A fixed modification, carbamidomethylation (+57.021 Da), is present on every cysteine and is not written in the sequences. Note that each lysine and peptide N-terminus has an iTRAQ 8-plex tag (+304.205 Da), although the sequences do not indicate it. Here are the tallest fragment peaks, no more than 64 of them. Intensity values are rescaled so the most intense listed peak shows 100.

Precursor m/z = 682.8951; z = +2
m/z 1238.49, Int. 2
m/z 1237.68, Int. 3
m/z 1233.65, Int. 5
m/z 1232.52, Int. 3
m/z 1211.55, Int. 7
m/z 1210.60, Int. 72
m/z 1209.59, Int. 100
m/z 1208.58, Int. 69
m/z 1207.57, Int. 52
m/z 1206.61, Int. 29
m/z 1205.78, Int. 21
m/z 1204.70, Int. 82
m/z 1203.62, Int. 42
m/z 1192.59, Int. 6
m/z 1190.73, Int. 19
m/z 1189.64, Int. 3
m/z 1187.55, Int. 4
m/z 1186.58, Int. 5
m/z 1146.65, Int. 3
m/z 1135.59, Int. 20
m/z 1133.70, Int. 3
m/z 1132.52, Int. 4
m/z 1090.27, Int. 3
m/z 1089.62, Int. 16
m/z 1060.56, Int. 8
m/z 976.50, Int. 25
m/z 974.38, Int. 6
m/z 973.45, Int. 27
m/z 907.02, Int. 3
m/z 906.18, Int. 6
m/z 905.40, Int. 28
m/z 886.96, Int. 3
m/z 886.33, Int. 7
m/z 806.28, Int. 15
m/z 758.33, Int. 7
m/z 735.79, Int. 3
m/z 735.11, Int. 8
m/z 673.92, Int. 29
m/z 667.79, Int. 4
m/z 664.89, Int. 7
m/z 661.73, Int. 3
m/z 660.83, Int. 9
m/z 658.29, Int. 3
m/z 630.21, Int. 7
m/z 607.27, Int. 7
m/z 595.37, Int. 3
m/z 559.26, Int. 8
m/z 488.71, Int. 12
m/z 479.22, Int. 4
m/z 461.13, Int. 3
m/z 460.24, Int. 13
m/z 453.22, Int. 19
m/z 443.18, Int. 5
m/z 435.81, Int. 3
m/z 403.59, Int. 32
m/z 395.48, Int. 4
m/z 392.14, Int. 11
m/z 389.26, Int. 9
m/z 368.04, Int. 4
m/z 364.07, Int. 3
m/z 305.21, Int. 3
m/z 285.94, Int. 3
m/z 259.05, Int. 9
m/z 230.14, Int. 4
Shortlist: {"SSQQAVAITR": "firm"}
Modified residues: only the fixed ones
Molecular formula: C50[13C]7H101N18[15N]O19
Monoisotopic mass: 1363.7726 Da
Precursor mass error: +2.2 ppm
Matched intensity: 25%
Bonds covered: 8 of 9
Source protein: Pre-mRNA-processing factor 19 (PRP19, P32523)
Precursor neutral mass: 1363.776 Da
Order taken from the database: Q4-A5
Explained peaks: y2-NH3 = 259.05; y3 = 389.26; b1 = 392.14; y4-NH3 = 443.18; y4 = 460.24; b2 = 479.22; y5 = 559.26; b3 = 607.27; precursor-H2O^2+ = 673.92; y7 = 758.33; b5 = 806.28; b6 = 905.40; y9 = 973.45; y9 isotope = 974.38; b7 = 976.50; b8 = 1089.62; b9 = 1190.73

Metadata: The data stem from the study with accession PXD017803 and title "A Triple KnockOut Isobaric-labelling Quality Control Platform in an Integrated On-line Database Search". This sample is of Saccharomyces cerevisiae origin. Protein digestion was performed with trypsin. For these spectra the fragmentation method was CID. Low-resolution MS/MS; allow 0.5 m/z on fragment masses.